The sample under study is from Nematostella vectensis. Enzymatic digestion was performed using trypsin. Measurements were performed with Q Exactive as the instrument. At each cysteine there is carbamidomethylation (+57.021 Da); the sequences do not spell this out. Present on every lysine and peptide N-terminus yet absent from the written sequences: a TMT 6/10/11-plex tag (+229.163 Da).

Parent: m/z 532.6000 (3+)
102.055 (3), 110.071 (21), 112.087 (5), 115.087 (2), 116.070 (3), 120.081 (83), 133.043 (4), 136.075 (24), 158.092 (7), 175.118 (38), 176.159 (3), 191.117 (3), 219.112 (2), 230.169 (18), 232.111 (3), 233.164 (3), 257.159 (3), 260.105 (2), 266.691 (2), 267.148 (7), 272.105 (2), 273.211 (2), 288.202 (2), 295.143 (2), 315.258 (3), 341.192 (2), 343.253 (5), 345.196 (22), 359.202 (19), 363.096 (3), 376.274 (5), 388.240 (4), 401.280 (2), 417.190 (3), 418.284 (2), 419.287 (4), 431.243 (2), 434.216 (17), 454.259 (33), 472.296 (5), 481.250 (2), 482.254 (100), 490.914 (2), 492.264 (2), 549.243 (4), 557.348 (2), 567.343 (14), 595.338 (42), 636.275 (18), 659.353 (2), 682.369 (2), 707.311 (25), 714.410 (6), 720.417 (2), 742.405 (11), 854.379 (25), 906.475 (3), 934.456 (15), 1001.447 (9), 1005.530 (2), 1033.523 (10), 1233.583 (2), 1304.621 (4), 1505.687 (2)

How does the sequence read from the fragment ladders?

Neutral precursor mass: 1594.778 Da, from m/z 532.6000 at charge 3+.

From a start of water plus a proton (19.018), the y ions read from the C-terminal end:
y1 175.118: +156.100 = R
y3 434.216: +259.098 = a gap (could be C(+57.02) + V, or M + Q, in either order)
y4 549.243: +115.027 = D
y5 636.275: +87.032 = S
y6 707.311: +71.036 = A
y7 854.379: +147.068 = F
y8 1001.447: +147.068 = F
Last y -> MH+ (whole peptide): 594.34 = a stretch that the mass alone does not identify

b series | from N-terminus | start H+ (1.007):
b1 345.196: +344.189 = D with the terminal +229.16
b2 482.254: +137.058 = H
b3 595.338: +113.084 = L/I
b4 742.405: +147.067 = F

These singly charged ions give only part of the sequence: DHLFFASD[259.098 Da]R. L = Leu or Ile.

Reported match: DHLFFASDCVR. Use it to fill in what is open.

The gap of 259.098 is C[Carbamidomethyl]V, calculated 259.099.
Total: 1594.777 Da calculated, 1594.778 Da from the precursor.

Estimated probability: 99%
Matched peaks: imm H (110.071) | imm R-NH3 (112.087) | imm F (120.081) | imm C(cam) (133.043) | y1-NH3 (158.092) | y1 (175.118) | int FA-CO (191.117) | int FA (219.112) | cleaved tag (230.169) | int CV-CO (232.111) | y2-NH3 (257.159) | int CV (260.105) | int FF-CO (267.148) | int FF (295.143) | b1 (345.196) | int SDC (363.096) | y3-NH3 (417.190) | y3 (434.216) | a2 (454.259) | b2 (482.254) | y4 (549.243) | a3 (567.343) | b3 (595.338) | y5 (636.275) | y6 (707.311) | a4 (714.410) | b4 (742.405) | y7 (854.379) | y8 (1001.447) | y10-H2O (1233.583)